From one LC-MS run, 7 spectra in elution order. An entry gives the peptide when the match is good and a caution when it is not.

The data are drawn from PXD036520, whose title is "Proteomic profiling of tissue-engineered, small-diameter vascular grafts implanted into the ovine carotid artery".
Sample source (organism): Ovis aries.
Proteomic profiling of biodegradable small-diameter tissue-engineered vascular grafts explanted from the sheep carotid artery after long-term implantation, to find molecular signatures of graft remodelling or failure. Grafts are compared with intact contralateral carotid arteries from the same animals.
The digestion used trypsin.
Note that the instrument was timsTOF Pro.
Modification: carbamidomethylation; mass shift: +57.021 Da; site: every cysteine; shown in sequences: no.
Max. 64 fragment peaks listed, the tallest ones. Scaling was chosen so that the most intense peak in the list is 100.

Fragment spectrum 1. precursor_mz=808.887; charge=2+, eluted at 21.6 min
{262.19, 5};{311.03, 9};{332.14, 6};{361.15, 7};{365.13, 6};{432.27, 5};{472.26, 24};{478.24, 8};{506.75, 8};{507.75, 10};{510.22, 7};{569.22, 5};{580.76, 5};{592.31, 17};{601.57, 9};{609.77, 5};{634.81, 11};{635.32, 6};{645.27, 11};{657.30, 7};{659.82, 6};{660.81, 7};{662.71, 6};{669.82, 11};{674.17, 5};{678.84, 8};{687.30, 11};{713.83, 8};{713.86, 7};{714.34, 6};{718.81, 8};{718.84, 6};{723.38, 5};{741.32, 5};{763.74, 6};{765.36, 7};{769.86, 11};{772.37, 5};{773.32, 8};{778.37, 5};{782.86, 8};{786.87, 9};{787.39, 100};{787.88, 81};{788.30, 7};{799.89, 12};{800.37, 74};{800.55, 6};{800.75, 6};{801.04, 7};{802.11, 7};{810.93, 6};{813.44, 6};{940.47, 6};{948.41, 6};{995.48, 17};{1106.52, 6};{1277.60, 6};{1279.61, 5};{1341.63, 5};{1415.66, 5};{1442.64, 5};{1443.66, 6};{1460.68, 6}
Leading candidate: [Carbamyl]-FASQQGMTAYGTRR, 35%
What each peak is: 800.37 -> p-NH3++; 472.26 -> y4-NH3; 995.48 -> y9-NH3; 669.82 -> y12-NH3++; 645.27 -> b6-NH3; 634.81 -> y11++; 478.24 -> y8++; 506.75 -> y9++; 361.15 -> int GMTA; 635.32 -> y5-NH3; 723.38 -> y6; 1442.64 -> b13; 432.27 -> y3

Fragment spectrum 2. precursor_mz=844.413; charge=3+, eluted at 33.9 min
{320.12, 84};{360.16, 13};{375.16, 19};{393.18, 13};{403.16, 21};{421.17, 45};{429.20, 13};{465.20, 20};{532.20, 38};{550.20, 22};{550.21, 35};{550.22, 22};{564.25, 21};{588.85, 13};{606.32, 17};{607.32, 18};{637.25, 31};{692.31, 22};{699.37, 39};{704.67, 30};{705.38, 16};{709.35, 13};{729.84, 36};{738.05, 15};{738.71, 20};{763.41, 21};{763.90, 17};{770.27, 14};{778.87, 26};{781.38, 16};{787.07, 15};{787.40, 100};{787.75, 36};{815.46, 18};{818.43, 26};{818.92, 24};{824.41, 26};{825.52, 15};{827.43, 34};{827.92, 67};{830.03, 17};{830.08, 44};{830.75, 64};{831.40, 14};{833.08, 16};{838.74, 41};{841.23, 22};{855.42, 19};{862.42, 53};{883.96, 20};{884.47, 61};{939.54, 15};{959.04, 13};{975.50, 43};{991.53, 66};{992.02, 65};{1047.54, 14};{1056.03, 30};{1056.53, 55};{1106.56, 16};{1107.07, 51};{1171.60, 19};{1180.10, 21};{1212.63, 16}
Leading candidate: [Carbamyl]-EFTESQLQEGKHVIGLQMGSNR, 90%
PTMs: carbamylation on the N-terminus
Bond coverage: 12 of 21
Order taken from the database: Q8-K11, H12-V13, G15-L16, M18-R22
What each peak is: 787.40 -> y7-H2O; 320.12 -> b2; 991.53 -> y18++; 1056.53 -> y19++ isotope; 862.42 -> y8; 421.17 -> b3; 975.50 -> y9; 838.74 -> p-NH3+++; 532.20 -> b4-H2O; 550.21 -> b4; 827.43 -> y15++; 637.25 -> b5; 1056.03 -> y19++; 778.87 -> b13++; 818.43 -> y15-H2O++; 818.92 -> y15-NH3++; 692.31 -> y6; 403.16 -> b3-H2O; 564.25 -> y5; 1180.10 -> y21++; 883.96 -> y16++; 855.42 -> b15-NH3++; 1171.60 -> y21-NH3++; 606.32 -> y11++; 1106.56 -> y20++; 393.18 -> a3

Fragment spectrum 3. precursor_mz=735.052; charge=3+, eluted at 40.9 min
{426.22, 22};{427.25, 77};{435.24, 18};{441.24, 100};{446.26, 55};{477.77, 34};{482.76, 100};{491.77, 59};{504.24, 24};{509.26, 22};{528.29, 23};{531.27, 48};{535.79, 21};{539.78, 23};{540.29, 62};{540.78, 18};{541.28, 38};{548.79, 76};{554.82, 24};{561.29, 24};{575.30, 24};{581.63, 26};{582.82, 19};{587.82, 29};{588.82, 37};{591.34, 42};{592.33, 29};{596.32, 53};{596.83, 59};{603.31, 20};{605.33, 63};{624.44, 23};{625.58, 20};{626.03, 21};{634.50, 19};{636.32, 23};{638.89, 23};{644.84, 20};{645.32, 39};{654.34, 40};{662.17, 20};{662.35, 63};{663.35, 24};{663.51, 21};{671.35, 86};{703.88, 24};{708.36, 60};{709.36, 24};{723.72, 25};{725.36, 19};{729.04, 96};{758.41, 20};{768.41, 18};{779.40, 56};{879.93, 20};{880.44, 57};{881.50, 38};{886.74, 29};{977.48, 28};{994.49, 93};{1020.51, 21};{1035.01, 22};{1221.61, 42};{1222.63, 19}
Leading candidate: [Carbamyl]-LRKDDPLTNLNTAFDVAEK, 55%
What each peak is: 441.24 -> b7++; 482.76 -> b8-H2O++; 729.04 -> p-H2O+++; 994.49 -> y9; 671.35 -> b5; 548.79 -> b9++; 662.35 -> b11++; 605.33 -> b10++; 540.29 -> b9-NH3++; 708.36 -> y6; 491.77 -> b8++; 596.83 -> b10-NH3++; 880.44 -> y8; 779.40 -> y7; 446.26 -> y4; 596.32 -> b10-H2O++; 1221.61 -> y11; 561.29 -> y5; 703.88 -> b12-H2O++; 539.78 -> b9-H2O++; 1020.51 -> b18-NH3++; 768.41 -> b6

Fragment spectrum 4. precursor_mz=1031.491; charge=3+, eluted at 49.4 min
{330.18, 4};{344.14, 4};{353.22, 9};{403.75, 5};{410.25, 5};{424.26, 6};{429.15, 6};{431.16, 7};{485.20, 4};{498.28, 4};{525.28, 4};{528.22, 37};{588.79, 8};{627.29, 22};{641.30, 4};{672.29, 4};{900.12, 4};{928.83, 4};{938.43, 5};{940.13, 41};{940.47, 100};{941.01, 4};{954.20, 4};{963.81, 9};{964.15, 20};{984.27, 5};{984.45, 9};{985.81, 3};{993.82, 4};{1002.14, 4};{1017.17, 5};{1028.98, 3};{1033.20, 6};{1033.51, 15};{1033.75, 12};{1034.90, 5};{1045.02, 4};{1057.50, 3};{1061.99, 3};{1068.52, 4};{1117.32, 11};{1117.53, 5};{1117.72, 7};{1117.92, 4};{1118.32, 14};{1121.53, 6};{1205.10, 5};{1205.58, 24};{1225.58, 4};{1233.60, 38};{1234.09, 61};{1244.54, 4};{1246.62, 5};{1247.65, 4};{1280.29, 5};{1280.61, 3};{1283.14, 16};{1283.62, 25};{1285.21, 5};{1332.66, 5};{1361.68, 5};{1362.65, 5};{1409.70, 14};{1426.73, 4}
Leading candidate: [Carbamyl]-CAPGVVGPAEADIDFDIIRNDNDTFTVK, 40%
What each peak is: 940.47 -> y26+++ isotope; 940.13 -> y26+++; 1233.60 -> y22++; 528.22 -> b5; 627.29 -> b6; 964.15 -> y27+++ isotope; 1283.14 -> y23++; 1409.70 -> y26++; 353.22 -> int PGVV; 963.81 -> y27+++; 429.15 -> b4; 1332.66 -> y24++; 1205.10 -> y21++; 344.14 -> a3; 1068.52 -> b20-H2O++; 1280.61 -> b13

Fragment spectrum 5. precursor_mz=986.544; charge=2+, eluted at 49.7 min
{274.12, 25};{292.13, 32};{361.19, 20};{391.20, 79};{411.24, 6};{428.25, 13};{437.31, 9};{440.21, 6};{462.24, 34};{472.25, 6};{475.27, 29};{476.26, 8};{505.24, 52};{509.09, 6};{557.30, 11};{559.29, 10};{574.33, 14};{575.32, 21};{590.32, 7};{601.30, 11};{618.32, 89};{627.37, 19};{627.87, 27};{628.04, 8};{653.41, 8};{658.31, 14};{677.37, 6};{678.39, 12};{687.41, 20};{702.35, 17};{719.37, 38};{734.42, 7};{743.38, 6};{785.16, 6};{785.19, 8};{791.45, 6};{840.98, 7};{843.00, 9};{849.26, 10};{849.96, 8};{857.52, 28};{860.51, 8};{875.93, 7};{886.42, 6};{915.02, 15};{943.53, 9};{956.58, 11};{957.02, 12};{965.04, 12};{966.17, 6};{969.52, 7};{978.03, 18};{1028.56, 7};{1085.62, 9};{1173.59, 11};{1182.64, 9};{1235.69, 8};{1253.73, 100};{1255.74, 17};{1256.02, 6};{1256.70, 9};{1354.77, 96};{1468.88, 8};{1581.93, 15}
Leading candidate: [Carbamyl]-TFVNITPAEVGILVGKDR, 90%
PTMs: carbamylation on the N-terminus
Bond coverage: 11 of 17
Order taken from the database: T1-F2, P7-A8, G11-I12, G15-R18
What each peak is: 1253.73 -> y12; 1354.77 -> y13; 618.32 -> b5; 391.20 -> b3; 505.24 -> b4; 719.37 -> b6; 292.13 -> b2; 475.27 -> y4; 857.52 -> y8; 627.87 -> y12++ isotope; 274.12 -> b2-H2O; 687.41 -> y6; 627.37 -> y12++; 978.03 -> p-NH3++; 702.35 -> b6-NH3; 574.33 -> y5; 428.25 -> int VNIT; 557.30 -> y5-NH3; 956.58 -> y9; 601.30 -> b5-NH3; 1085.62 -> y10; 1235.69 -> y12-H2O; 590.32 -> a5; 734.42 -> y14++; 840.98 -> y16++; 791.45 -> y15++

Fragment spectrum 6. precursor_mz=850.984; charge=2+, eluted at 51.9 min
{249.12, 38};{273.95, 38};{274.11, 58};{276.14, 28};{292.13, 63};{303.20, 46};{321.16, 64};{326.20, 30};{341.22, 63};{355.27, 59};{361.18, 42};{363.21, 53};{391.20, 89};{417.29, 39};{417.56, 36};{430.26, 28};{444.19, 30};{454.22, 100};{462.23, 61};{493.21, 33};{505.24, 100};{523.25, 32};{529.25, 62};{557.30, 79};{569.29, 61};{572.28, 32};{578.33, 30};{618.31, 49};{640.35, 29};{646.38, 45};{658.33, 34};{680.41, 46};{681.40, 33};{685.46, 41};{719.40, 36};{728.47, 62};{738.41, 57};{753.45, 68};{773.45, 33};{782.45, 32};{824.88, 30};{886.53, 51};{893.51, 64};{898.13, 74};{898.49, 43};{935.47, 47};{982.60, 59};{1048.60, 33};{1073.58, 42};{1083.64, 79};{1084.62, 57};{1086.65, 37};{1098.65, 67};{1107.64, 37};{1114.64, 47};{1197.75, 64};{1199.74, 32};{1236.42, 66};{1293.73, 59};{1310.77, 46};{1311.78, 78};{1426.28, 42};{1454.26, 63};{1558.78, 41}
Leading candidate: [Carbamyl]-TFVNITPAEVGILVGK, 40%
What each peak is: 505.24 -> b4; 391.20 -> b3; 1083.64 -> y11; 292.13 -> b2; 982.60 -> y10; 1293.73 -> y13-NH3; 274.11 -> b2-H2O; 618.31 -> b5; 303.20 -> y3; 1310.77 -> y13; 685.46 -> y7

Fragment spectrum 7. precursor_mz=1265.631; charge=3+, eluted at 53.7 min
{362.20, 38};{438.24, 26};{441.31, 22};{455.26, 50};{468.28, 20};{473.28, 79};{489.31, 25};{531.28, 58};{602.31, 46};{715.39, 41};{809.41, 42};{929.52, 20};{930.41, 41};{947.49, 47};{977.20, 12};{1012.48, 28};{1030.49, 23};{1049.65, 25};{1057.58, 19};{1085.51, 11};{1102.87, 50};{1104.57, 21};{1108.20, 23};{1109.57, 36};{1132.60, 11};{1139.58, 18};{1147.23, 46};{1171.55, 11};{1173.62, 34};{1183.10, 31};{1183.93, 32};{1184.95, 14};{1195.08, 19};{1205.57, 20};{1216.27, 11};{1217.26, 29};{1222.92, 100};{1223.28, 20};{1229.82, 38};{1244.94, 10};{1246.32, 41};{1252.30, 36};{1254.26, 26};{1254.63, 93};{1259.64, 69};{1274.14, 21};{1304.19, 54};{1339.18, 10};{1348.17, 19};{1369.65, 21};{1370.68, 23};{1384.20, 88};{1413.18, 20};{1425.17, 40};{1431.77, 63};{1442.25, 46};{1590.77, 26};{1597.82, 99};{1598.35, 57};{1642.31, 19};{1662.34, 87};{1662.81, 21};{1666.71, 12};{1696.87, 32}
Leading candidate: TIDDLEETLASAK[Carbamyl]EENVEIHQTLDQTLLELNNL, 40%
What each peak is: 473.28 -> y4; 1259.64 -> p-H2O+++; 455.26 -> y4-H2O; 947.49 -> y16++; 602.31 -> y5; 715.39 -> y6; 1425.17 -> b25-NH3++; 1109.57 -> y19-H2O++; 1183.10 -> y20++; 1012.48 -> b9-H2O; 1030.49 -> b9; 1369.65 -> b24++; 929.52 -> y8; 1057.58 -> y9; 1339.18 -> y23-NH3++